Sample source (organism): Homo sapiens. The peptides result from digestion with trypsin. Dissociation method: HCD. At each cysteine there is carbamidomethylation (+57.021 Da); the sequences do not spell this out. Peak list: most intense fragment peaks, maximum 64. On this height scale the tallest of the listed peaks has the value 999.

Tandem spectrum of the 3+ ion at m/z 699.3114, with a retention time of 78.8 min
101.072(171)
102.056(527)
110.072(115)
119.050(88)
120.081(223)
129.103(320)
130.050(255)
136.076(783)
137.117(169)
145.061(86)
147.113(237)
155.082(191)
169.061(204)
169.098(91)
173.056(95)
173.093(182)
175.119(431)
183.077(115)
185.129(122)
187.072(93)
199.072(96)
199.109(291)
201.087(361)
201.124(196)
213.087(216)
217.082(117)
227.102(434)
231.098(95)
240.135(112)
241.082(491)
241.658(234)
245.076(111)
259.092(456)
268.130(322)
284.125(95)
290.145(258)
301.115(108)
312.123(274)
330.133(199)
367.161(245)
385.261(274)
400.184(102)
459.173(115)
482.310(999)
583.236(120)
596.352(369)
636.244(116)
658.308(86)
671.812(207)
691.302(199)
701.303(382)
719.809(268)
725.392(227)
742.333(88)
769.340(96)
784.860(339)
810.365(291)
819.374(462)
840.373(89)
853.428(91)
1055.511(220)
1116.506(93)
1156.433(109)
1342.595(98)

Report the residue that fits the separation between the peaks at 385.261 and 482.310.
Subtraction gives 97.049, which matches the residue mass of proline (P) (97.053).

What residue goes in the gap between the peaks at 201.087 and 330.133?
Between the peaks lies a gap of 129.046, matching glutamate (E), for which the residue mass is 129.043.

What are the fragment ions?
| m/z | ion |
|---|---|
| 101.072 | Imm-Q |
| 102.056 | a1 |
| 173.093 | a2 |
| 175.119 | y1 |
| 183.077 | b2-H2O |
| 201.087 | b2 |
| 241.658 | y4++ |
| 284.125 | internal-EPG |
| 312.123 | b3-H2O |
| 330.133 | b3 |
| 367.161 | internal-PGPD |
| 385.261 | y3 |
| 459.173 | b4 |
| 482.310 | y4 |
| 583.236 | internal-PGPDSE |
| 596.352 | y5 |
| 725.392 | y6 |
| 742.333 | y13++ |
| 810.365 | y15-H2O++ |
| 819.374 | y15++ |
| 1055.511 | y9 |
| 1156.433 | b11 |

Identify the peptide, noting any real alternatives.
EAEEPGPDSEN[Deamidated]SQENPPLR, probable, 90%; EAEEPGPDSENSQ[Deamidated]ENPPLR, outside chance, 10%
The site of the modification is ambiguous.

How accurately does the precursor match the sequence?
By calculation the m/z is 699.3065, which means an error of +7.0 ppm.